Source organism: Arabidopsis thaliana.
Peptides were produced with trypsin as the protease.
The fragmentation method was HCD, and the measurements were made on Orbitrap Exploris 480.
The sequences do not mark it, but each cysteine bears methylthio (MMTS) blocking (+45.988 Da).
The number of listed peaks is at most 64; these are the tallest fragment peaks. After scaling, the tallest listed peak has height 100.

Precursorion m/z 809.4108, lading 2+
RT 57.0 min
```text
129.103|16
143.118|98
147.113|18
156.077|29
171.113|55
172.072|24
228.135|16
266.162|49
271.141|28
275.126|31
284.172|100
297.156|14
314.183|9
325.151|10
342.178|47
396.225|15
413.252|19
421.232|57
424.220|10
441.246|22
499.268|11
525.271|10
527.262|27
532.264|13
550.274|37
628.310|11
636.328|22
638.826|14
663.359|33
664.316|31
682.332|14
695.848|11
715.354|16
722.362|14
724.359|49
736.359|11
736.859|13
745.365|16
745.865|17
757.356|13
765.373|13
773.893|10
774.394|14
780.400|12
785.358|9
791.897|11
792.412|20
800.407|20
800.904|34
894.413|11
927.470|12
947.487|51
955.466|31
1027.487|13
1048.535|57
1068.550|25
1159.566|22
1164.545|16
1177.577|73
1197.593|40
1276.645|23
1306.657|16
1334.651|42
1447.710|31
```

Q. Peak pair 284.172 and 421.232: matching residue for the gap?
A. The gap comes to 137.060. The residue that fits is histidine (H), residue mass 137.059.

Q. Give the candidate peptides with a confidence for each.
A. AVGNVETHFIEHHK (secure)

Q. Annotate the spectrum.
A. 147.113 = y1, 284.172 = y2, 421.232 = y3, 550.274 = y4, 663.359 = y5, 947.487 = y7, 1048.535 = y8, 1177.577 = y9, 1276.645 = y10, 638.826 = y10++, 695.848 = y11++, 1447.710 = y12, 724.359 = y12++, 773.893 = y13++, 171.113 = b2, 228.135 = b3, 342.178 = b4, 441.246 = b5, 955.466 = b9, 1068.550 = b10, 1197.593 = b11, 1334.651 = b12, 736.359 = b13++, 129.103 = y1-H2O, 266.162 = y2-H2O, 532.264 = y4-H2O, 792.412 = y6-H2O, 1159.566 = y9-H2O, 715.354 = y12-H2O++, 765.373 = y13-NH3++, 325.151 = b4-NH3, 424.220 = b5-NH3, 143.118 = a2, 314.183 = a4, 413.252 = a5, 927.470 = a9, 1306.657 = a12, 800.407 = p-H2O++, 800.904 = p-NH3++, 172.072 = int. GN, 271.141 = int. VGN, 275.126 = int. HH, 499.268 = int. THFI, 527.262 = int. HFIE, 736.859 = b13++ isotope, 774.394 = y13++ isotope

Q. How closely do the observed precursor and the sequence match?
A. Using the theoretical m/z of 809.4102, one obtains an error of +0.7 ppm.

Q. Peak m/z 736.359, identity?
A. That peak, m/z 736.359, is b13++: the first 13 residues (AVGNVETHFIEHH), charge 2+.